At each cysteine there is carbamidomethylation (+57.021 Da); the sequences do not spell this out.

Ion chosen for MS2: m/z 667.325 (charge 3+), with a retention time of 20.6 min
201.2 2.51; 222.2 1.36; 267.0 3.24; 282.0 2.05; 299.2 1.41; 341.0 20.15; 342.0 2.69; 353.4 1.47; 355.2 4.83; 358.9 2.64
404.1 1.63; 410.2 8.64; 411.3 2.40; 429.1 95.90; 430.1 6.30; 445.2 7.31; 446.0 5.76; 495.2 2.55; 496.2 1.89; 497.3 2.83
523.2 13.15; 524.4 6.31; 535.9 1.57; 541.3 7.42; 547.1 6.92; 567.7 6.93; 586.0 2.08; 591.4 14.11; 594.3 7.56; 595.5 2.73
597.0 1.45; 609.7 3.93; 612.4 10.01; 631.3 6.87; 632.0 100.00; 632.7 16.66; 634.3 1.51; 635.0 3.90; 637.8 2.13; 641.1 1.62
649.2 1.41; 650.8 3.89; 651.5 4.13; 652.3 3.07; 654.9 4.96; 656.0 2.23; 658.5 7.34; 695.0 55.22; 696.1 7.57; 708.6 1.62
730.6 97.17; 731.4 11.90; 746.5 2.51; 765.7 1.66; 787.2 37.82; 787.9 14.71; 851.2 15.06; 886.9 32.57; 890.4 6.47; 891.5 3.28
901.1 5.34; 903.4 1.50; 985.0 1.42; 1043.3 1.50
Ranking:
1) EVAQIAGGGGGGRPDM[+15.9949]AQAGGK [0.90]
Molecular formula: C80H134N28O30S
Bond coverage: 7 of 21
Protein match: Alanine--tRNA ligase (alaS, A0AAC9QT51)
Taxon: Eubacterium limosum
Observed mass: 1998.953 Da
Order not shown by the fragments: E1-V2, G9-R13, P14-K22
Peak labels:
y9: 890.4
y14++: 637.8
y16++: 695.0
y17++: 730.6
y18++: 787.2
y19++: 851.2
y20++: 886.9
y20+++: 591.4
b5: 541.3
b6: 612.4
b4-H2O: 410.2
b5-H2O: 523.2
b6-H2O: 594.3
a2: 201.2
b6-H2O M+1: 595.5
y9 M+1: 891.5

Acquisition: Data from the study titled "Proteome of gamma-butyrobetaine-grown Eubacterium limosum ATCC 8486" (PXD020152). Source species: Eubacterium limosum. Sample conditions: strain: ATCC 8486; genome: CP019962.1; material: cells; treatment: gamma-butyrobetaine as growth substrate; dose: 50 mM; medium: defined anaerobic low salt medium. Digestion was done with trypsin. Measured on Orbitrap Fusion. MS2 resolution: low (0.5 m/z tolerance).